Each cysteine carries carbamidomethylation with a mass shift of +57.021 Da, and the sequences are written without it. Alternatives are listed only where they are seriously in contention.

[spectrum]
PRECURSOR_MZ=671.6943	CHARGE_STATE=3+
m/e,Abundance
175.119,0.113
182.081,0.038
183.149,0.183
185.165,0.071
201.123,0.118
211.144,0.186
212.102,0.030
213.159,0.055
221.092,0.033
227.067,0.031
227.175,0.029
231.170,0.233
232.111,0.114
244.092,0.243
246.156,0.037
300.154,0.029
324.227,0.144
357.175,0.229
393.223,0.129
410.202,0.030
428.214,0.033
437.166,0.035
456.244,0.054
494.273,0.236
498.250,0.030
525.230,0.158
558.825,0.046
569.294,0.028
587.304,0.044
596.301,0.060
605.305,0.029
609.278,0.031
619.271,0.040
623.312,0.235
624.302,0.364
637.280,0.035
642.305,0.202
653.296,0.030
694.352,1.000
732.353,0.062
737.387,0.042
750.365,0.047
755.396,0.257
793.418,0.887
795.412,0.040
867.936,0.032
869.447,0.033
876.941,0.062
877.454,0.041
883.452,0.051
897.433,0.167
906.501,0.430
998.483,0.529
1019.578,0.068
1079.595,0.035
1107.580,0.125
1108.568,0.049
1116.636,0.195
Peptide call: YGESSLIFPLLVAETFAR
Conf.: almost certain, 99%
Modifications: none
Formula: C95H145N21O27
Monoisotopic mass: 2012.0619 Da
Precursor mass error: -0.4 ppm
Share of listed intensity explained: 60%
Backbone bonds with an ion: 14 of 17
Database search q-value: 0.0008
Protein match: deoxyhypusine synthase (NEMVEDRAFT_v1g172583, A7SNR4)
Observed mass: 2012.061 Da
Order not shown by the fragments: Y1-G2, E3-S4, S5-L6
Identified fragments:
175.119	y1
183.149	internal PL-CO
185.165	internal LV-CO
201.123	internal SL
211.144	internal PL
213.159	internal LV
221.092	b2
227.175	internal LI
246.156	y2
300.154	internal VAE
324.227	internal PLL
393.223	y3
437.166	b4
494.273	y4
558.825	y10^2
605.305	y5-H2O
619.271	b6-H2O
623.312	y5
637.280	b6
694.352	y6
732.353	b7-H2O
750.365	b7
793.418	y7
897.433	b8
906.501	y8
1019.578	y9
1107.580	b10
1116.636	y10

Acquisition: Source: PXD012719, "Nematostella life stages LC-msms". The biological source of the sample is Nematostella vectensis. Proteins were subjected to digestion with trypsin. Recorded on Q Exactive. These are deconvoluted peaks, so an ion of higher charge, the precursor included, can appear at its 1+ m/z.